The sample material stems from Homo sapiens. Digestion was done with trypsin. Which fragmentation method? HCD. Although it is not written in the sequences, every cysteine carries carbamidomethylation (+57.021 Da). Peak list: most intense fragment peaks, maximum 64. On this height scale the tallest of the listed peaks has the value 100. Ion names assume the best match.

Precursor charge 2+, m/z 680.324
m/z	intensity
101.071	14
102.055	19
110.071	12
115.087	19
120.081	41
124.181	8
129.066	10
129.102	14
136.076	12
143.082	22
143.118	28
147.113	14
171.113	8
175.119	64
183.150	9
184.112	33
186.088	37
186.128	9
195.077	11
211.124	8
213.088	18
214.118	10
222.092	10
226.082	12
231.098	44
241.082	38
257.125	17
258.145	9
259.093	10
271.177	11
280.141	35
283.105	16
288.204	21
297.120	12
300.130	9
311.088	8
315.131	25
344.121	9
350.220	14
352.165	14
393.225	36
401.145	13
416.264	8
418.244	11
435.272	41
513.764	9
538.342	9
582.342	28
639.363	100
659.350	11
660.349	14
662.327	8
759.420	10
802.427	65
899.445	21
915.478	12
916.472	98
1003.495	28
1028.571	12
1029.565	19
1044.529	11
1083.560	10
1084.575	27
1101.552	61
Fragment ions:
175.119 y(1) +R
288.204 y(2) +L
435.272 y(3) +F
582.342 y(4) +F
639.363 y(5) +G
802.427 y(6) +Y
916.472 y(7) +N
1044.529 y(8) +Q
1101.552 y(9) +G
259.093 b(2) +Q[+0.9840]E
271.177 y(2)-NH3
418.244 y(3)-NH3
899.445 y(7)-NH3
241.082 b(2)-H2O
102.055 a(1)
231.098 a(2)
186.088 internal GQ
297.120 internal EGQ-H2O
300.130 internal GQN
315.131 internal EGQ
352.165 internal GFF
101.071 imm Q
120.081 imm F
136.076 imm Y
Ranked matches:
1. Q[+0.9840]EGQNYGFFLR (95%)
Mods: deamidation on Q1
Chemical formula: C62H86N16O19
Theoretical neutral mass: 1358.6255 Da
Species: Homo sapiens
Neutral mass: 1358.633 Da